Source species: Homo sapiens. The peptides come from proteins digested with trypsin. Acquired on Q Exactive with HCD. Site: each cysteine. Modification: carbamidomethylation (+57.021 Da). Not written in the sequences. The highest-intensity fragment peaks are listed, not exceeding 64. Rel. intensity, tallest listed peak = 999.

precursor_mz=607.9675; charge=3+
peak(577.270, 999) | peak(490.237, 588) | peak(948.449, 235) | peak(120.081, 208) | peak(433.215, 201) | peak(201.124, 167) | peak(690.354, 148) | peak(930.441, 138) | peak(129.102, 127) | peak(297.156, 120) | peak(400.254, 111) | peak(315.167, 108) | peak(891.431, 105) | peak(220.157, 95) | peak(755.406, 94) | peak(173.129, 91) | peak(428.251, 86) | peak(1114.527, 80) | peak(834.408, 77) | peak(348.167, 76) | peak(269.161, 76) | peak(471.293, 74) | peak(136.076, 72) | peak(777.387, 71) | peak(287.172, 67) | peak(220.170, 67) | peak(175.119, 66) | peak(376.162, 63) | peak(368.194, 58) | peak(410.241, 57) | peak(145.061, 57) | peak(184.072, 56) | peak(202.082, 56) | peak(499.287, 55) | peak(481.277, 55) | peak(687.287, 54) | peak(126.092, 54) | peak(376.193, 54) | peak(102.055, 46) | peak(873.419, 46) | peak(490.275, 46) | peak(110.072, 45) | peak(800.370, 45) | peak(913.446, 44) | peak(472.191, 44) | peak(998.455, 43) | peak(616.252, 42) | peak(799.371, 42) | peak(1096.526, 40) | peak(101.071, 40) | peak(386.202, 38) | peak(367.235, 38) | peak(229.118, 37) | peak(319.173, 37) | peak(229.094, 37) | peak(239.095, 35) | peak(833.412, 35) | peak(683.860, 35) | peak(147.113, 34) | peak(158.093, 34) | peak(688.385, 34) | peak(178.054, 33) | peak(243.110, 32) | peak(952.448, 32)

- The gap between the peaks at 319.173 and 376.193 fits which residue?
  The difference is 57.020, which corresponds to glycine (G), residue mass 57.021.

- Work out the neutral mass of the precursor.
  Multiplying (m/z − 1.00728) by 3 gives a neutral mass of 1820.881 Da.

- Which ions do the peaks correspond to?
  F immonium	120.08
GS internal	145.06
y1-17	158.09
SL-28 internal	173.13
y1	175.12
b3-18	184.07
SL internal	201.12
b3	202.08
GGGG internal	229.09
AGGG internal	243.11
a4	287.17
b4-18	297.16
b4	315.17
y3	319.17
y4	376.19
a5	400.25
b5-18	410.24
b5	428.25
y5	433.22
a6	471.29
b6-18	481.28
y6	490.24
b6	499.29
y7	577.27
y8	690.35
y9	777.39
y10	834.41
y11-18	873.42
y11	891.43
b12-18	913.45
y12-18	930.44
y12	948.45
b15-18	1114.53

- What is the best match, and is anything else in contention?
  1) GGSLLAGGGGFGGGSLSGGGGSR (99%)

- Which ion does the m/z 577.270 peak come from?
  Peak m/z 577.270 -> y7: the last 7 residues (SGGGGSR), charge 1+.